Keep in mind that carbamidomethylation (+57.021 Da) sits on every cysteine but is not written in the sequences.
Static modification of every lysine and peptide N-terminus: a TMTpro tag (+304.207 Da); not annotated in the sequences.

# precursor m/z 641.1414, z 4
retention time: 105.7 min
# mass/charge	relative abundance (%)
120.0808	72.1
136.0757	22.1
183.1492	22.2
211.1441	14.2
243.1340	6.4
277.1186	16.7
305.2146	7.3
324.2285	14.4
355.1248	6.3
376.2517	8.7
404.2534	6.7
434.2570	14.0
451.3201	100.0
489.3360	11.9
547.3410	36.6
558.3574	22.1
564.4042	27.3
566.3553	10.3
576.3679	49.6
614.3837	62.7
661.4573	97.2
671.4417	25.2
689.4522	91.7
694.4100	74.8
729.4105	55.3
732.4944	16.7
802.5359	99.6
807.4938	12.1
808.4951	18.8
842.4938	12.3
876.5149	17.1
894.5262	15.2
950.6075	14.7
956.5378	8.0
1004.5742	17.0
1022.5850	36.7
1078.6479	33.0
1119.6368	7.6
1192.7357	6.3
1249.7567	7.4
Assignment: EIFLSQPILLELEAPLK (confidence 99%)
Mods: only the fixed ones; Chemical formula: C109[13C]14H203N21[15N]4O32; Precursor error: -0.5 ppm; Matched intensity: 52%; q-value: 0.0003; Observed mass: 2560.536 Da; Residues the ladder does not order: I8-E13
Peak annotations:
451.3201	y1
564.4042	y2
661.4573	y3
732.4944	y4
434.2570	b1
547.3410	b2
694.4100	b3
807.4938	b4
894.5262	b5
1022.5850	b6
1119.6368	b7
876.5149	b5-H2O
1004.5742	b6-H2O
183.1492	int PI-CO
211.1441	int PI
243.1340	int LE
324.2285	int PIL
566.3553	int PILLE
120.0808	immonium F
305.2146	cleaved tag
Apparently also in the isolation window: ALSILFEIGVEENLDYK [z=4] - b2 489.3360, b3 576.3679, y2 614.3837, b4 689.4522, y3 729.4105, b5 802.5359, y4 842.4938, y5 956.5378, b7 1078.6479

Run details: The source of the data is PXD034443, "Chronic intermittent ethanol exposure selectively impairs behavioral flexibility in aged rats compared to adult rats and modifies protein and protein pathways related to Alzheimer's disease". Derived from Rattus norvegicus. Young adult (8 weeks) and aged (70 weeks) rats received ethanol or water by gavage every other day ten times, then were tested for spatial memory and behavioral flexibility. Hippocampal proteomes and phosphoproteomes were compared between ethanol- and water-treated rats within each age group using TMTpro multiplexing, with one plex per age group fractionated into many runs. Sample details: material: hippocampus; time: young adult (8 weeks old at start); tmt mix: ethanol gavage and water gavage rats; fraction: 10. Enzyme used for proteolysis: trypsin. Instrument = Q Exactive HF.